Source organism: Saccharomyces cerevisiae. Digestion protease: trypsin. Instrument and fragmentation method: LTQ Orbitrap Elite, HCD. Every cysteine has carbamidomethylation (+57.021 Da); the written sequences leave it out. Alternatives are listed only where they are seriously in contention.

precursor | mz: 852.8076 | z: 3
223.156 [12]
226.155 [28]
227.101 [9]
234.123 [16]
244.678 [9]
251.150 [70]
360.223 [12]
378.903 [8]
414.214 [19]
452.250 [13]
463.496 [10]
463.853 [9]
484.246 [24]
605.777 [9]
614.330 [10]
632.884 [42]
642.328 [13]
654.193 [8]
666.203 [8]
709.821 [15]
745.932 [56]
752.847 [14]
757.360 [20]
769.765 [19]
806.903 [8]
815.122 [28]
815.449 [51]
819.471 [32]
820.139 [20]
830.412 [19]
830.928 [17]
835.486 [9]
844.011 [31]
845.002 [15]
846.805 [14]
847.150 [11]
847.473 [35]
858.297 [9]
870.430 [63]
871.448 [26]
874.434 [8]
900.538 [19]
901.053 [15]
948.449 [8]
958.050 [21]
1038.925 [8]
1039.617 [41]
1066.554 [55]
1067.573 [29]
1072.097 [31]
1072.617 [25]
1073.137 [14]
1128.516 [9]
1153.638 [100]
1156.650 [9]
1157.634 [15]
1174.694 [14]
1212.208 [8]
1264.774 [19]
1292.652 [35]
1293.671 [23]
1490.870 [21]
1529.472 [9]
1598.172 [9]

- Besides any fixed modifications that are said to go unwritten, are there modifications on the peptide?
  Yes, the peptide is modified: succinylation on K4.

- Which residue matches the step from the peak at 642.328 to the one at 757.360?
  The gap is 115.032, which matches aspartate (D), residue mass 115.027.

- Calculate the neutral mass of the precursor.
  Neutral mass = 3 × (m/z − 1.00728) = 2555.401 Da.

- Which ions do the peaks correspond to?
  - y3 +NVK, 360.22
- y9, 1039.62
- y11 +PK, 1264.77
- y11++, 632.88
- y13 +PE, 1490.87
- y13++, 745.93
- y16++ +IPV, 900.54
- y17++ +D, 958.05
- y18++ +K[Succinyl], 1072.10
- y19++ +Y, 1153.64
- b2 +LH, 251.15
- b3 +Y, 414.21
- b4 +K[Succinyl], 642.33
- b5 +D, 757.36
- b6 +I, 870.43
- b7++ +P, 484.25
- b8 +V, 1066.55
- b10 +PE, 1292.65
- y15-NH3++, 835.49
- a2, 223.16
- a4, 614.33
- p-H2O+++, 846.81
- int(PK), 226.16
- int(PE), 227.10
- int(PEPK), 452.25

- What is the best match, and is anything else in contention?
  * LHYK[Succinyl]DIPVPEPKPNEILINVK: 0.99

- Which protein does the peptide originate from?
  Alcohol dehydrogenase 3, mitochondrial (ADH3, P07246), residues 46 to 66.